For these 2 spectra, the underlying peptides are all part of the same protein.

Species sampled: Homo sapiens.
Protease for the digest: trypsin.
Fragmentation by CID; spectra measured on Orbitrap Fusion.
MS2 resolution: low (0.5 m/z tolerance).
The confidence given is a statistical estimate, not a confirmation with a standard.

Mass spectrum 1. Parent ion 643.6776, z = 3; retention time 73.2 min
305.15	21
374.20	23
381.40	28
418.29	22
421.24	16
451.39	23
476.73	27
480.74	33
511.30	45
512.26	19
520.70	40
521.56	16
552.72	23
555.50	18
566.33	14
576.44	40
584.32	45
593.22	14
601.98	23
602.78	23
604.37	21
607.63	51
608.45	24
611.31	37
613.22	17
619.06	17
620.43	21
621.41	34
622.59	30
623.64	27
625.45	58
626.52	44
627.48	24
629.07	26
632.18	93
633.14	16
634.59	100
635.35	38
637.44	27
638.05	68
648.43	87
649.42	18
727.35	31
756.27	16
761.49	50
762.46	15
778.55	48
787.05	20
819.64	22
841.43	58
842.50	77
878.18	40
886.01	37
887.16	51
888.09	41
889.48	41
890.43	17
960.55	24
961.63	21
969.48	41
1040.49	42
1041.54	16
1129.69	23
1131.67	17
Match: [+304.2071]-ITELQAQNSEHQAR - very strong
Ion assignments:
374.20	y3
418.29	b1
421.24	y7++
511.30	y4
512.26	y4 M+1
520.70	y9++
601.98	b8++
620.43	a3
638.05	precursor-H2O+++
648.43	b3
649.42	b3 M+1
727.35	y6
756.27	y13++
761.49	b4
762.46	b4 M+1
778.55	b11++
841.43	y7
842.50	b12++
878.18	b13++
889.48	b5
890.43	b5 M+1
960.55	b6
969.48	y8
1040.49	y9
1041.54	y9 M+1

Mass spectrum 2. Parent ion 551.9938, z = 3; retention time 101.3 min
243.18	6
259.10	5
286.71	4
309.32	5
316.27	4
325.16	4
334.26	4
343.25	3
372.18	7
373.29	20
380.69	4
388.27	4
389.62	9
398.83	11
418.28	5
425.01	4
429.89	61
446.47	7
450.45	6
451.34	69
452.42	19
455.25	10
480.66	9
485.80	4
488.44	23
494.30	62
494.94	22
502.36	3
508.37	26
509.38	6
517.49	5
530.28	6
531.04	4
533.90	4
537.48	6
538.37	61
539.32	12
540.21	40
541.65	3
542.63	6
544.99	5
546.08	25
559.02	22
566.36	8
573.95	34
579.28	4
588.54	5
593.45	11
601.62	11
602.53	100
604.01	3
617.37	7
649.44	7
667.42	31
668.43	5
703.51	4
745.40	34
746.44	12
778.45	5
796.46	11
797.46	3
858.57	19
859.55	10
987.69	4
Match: [+304.2071]-LQAQLEESK[+304.2071] - very strong
Ion assignments:
334.26	y3++
373.29	b4++
398.83	y4++
418.28	b1
429.89	b5++
451.34	y1
452.42	y1 M+1
455.25	y5++
494.30	b6++
538.37	y2
539.32	y2 M+1
559.02	b7++
593.45	b8-H2O++
602.53	b8++
617.37	b3
649.44	y3-H2O
667.42	y3
668.43	y3 M+1
745.40	b4
746.44	b4 M+1
778.45	y4-H2O
796.46	y4
797.46	y4 M+1
858.57	b5
859.55	b5 M+1
987.69	b6

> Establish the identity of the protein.
Progesterone-induced-blocking factor 1 (PIBF1, Q8WXW3).

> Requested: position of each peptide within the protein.
LQAQLEESK (344-352), ITELQAQNSEHQAR (513-526).

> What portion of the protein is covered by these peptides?
Of the 757 residues in the protein, the peptides cover 23, or 3%.